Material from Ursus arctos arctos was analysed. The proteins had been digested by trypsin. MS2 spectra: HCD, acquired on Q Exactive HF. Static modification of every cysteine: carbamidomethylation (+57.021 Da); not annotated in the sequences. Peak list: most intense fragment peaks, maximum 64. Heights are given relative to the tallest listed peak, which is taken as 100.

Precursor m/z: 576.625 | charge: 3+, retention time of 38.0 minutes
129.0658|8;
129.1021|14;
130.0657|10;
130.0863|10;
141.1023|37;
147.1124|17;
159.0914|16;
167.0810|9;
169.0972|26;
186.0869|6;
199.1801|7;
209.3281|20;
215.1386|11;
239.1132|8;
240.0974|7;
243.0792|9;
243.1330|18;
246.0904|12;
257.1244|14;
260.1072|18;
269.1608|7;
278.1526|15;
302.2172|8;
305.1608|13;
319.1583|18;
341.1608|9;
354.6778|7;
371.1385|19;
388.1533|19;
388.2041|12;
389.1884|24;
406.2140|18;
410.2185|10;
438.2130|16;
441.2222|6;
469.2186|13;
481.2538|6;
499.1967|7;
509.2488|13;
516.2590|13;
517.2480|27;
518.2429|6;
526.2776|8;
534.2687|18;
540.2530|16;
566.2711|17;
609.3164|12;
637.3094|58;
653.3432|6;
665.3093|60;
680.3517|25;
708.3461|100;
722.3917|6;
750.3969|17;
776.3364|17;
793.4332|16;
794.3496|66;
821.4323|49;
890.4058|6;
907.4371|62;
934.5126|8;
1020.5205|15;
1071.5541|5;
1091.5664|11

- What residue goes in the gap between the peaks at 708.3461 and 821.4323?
  Taking the difference yields 113.0862, in agreement with leucine or isoleucine (L/I), residue mass 113.0841.

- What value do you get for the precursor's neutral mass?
  (m/z − 1.00728) × 3 = 1726.853 Da.

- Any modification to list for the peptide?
  Nope.

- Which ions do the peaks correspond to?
  147.11: y1 | 278.15: y2 | 406.21: y3 | 534.27: y4 | 665.31: y5 | 794.35: y6 | 907.44: y7 | 1020.52: y8 | 1091.57: y9 | 169.10: b2 | 509.25: b5 | 637.31: b6 | 708.35: b7 | 821.43: b8 | 934.51: b9 | 129.10: y1-H2O | 130.09: y1-NH3 | 388.20: y3-H2O | 389.19: y3-NH3 | 516.26: y4-H2O | 517.25: y4-NH3 | 776.34: y6-H2O | 890.41: y7-NH3 | 305.16: b4-H2O | 141.10: a2 | 481.25: a5 | 609.32: a6 | 680.35: a7 | 793.43: a8 | 215.14: int(LE-CO) | 243.13: int(LE) | 257.12: int(QQ) | 260.11: int(MQ) | 341.16: int(PGW) | 438.21: int(PPGW) | 469.22: int(PGWQ) | 540.25: int(PGWQA) | 566.27: int(PPGWQ) | 653.34: int(PGWQAL) | 159.09: W immonium

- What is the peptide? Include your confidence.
  APPGWQALLEMQQMK, 99%

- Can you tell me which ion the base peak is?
  Identity of m/z 708.3461: b7 - the first 7 residues (APPGWQA), charge 1+.

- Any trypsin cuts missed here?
  None present.